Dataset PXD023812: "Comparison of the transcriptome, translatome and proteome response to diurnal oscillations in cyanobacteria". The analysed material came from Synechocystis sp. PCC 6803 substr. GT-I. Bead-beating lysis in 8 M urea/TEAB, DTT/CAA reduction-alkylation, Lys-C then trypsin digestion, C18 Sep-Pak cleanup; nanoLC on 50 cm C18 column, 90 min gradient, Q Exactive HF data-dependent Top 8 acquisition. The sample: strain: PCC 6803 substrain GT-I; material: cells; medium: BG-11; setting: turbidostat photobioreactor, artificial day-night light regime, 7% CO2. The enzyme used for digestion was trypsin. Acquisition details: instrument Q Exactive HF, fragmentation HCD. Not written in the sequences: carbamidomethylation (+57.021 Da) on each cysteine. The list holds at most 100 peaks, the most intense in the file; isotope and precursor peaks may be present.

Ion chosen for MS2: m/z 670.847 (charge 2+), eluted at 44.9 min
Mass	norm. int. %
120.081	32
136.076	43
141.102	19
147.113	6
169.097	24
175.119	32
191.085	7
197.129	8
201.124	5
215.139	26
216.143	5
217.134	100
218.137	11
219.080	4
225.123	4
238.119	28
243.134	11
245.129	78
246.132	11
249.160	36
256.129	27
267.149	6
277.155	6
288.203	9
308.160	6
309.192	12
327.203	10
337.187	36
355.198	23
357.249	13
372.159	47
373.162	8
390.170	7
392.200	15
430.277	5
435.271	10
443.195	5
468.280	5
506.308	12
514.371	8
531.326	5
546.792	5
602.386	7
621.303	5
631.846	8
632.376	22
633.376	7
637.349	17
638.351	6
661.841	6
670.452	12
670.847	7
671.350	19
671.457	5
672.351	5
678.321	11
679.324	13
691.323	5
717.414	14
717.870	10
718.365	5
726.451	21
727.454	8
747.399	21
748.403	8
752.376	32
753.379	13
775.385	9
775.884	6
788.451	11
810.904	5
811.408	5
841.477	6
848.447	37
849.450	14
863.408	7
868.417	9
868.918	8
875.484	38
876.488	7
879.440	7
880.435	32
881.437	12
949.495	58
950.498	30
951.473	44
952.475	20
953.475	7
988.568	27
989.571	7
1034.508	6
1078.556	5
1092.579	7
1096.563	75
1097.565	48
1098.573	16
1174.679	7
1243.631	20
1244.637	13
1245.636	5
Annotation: 175.119 y1; 288.203 y2; 430.277 y4; 531.326 y5; 632.376 y6; 747.399 y7; 848.447 y8; 949.495 y9; 1096.563 y10; 1243.631 y11; 245.129 b2; 392.200 b3; 1078.556 y10-H2O; 217.134 a2; 661.841 prec-H2O²⁺; 670.847 prec²⁺; 120.081 imm. F; 218.137 a2 iso1; 246.132 b2 iso1; 633.376 y6 iso1; 748.403 y7 iso1; 849.450 y8 iso1; 950.498 y9 iso1; 1097.565 y10 iso1; 1098.573 y10 iso2; 1244.637 y11 iso1; 1245.636 y11 iso2
Sequence: PFFTTDTTAALR, 99%
Mods: none | Theoretical neutral mass: 1339.6772 Da | Explained intensity: 41% | Bonds covered: 10 of 11 | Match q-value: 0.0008 | Neutral mass: 1339.679 Da | Peptide ends: one end was not made by the enzyme | Stretches of unproven order: none